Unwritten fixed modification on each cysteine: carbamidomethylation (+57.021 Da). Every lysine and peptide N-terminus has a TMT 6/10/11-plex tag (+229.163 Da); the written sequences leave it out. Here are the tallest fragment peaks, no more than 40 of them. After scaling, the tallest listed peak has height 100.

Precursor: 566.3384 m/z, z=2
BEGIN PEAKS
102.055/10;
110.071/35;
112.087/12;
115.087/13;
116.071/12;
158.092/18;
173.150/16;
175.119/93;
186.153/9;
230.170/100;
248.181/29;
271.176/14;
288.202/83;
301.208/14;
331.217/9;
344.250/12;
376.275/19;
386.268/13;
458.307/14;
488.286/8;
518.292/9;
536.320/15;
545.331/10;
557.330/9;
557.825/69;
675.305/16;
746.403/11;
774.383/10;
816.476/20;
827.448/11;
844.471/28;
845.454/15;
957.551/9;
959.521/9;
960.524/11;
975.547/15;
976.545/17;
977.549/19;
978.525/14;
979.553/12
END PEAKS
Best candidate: RVETELR (very likely)
Elemental formula: C45[13C]4H87N14[15N]O15; Precursor mass error: +1.0 ppm; Explained intensity: 59%; Bonds covered: 4 of 6; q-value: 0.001; Taxon: Equus caballus; Measured neutral mass: 1130.662 Da; Termini: one end was not made by the enzyme
Matched peaks: immonium E at 102.055 | immonium R-NH3 at 112.087 | y1-NH3 at 158.092 | y1 at 175.119 | tag ion at 230.170 | y2-NH3 at 271.176 | y2 at 288.202 | b1 at 386.268 | y4 at 518.292 | prec-H2O++ at 557.330 | prec-NH3++ at 557.825 | y6 at 746.403 | a5 at 816.476 | b5-NH3 at 827.448 | b5 at 844.471 | b6 at 957.551

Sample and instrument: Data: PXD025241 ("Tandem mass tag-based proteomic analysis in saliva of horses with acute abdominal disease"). The analysed material came from Equus caballus. Saliva collected by Salivette; acetone precipitation, DTT reduction, iodoacetamide alkylation, trypsin digestion, TMT 6-plex labelling with pooled internal standard; nano-LC (UltiMate 3000 RSLCnano) with Q Exactive Plus MS/MS. The sample: material: saliva; mixed conditions: acute abdominal disease and healthy horses with pooled internal standard. The digestion used trypsin. MS used: Q Exactive Plus.